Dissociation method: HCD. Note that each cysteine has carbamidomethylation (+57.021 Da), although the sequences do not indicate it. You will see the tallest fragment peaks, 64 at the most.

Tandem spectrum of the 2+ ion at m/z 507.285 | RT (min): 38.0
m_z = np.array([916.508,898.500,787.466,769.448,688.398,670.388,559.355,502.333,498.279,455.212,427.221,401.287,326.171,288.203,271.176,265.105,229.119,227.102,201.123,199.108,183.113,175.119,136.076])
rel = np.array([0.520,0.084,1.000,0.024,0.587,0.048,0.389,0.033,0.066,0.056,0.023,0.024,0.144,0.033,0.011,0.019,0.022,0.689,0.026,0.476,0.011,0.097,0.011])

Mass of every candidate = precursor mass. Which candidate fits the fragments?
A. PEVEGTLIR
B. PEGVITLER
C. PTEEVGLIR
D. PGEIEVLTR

Result: A, PEVEGTLIR. The b and y ion matches total 11 for A, 4 for B, 5 for C and 2 for D.

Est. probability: 99%
What each peak is:
175.119  y(1)
199.108  a(2)
201.123  int. EV-CO
227.102  b(2)
229.119  int. EV
271.176  y(2)-NH3
288.203  y(2)
326.171  b(3)
401.287  y(3)
427.221  a(4)
455.212  b(4)
498.279  p-H2O 2+
502.333  y(4)
559.355  y(5)
670.388  y(6)-H2O
688.398  y(6)
769.448  y(7)-H2O
787.466  y(7)
898.500  y(8)-H2O
916.508  y(8)